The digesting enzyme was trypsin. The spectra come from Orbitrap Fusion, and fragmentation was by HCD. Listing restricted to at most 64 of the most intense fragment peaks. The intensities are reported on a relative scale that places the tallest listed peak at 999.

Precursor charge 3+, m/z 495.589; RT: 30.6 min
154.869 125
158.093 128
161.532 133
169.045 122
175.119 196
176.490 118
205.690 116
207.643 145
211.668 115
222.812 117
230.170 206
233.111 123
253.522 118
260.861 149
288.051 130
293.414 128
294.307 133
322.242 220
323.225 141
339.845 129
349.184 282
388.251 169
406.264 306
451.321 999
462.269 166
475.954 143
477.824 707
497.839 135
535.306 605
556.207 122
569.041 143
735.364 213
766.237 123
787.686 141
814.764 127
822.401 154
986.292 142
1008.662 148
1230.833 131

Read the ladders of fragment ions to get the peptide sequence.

Converting the precursor at m/z 495.589 (3+) to neutral mass gives 1483.745 Da.

y ladder from the C-terminus, baseline water + proton = 19.018:
y1 175.119: +156.101 = R
y3 349.184: +174.065 = possibly S + S
y4 462.269: +113.085 = L/I
y? 735.364: +273.095 = a gap consistent with C(+57.02) + L/I, or S + W
y? 822.401: +87.037 = S
Gap between the last y ion and the whole peptide (MH+): 662.35 = a gap that this step does not resolve

b ladder (N-terminus first), start = proton (1.007):
b1 406.264: +405.257 = T with the terminal +304.21
b2 535.306: +129.042 = E

Between the cleavages of b 535.306 and y 822.401, by the precursor mass: 128.05 = Q

Together the steps give [+304.2071]-TEQS[gap 273.095]L[gap 174.065]R, with each open stretch written as its mass. L is written for L/I.

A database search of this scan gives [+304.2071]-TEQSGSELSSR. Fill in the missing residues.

The gap of 273.095 is GSE, calculated 273.096.
The gap of 174.065 is SS, calculated 174.064.
Calculated mass 1483.744 Da; observed 1483.745 Da.

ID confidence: 99%
Interpreted peaks: 158.093 = y1-NH3+ | 175.119 = y1+ | 349.184 = y3+ | 406.264 = b1+ | 462.269 = y4+ | 535.306 = b2+ | 735.364 = y7+ | 822.401 = y8+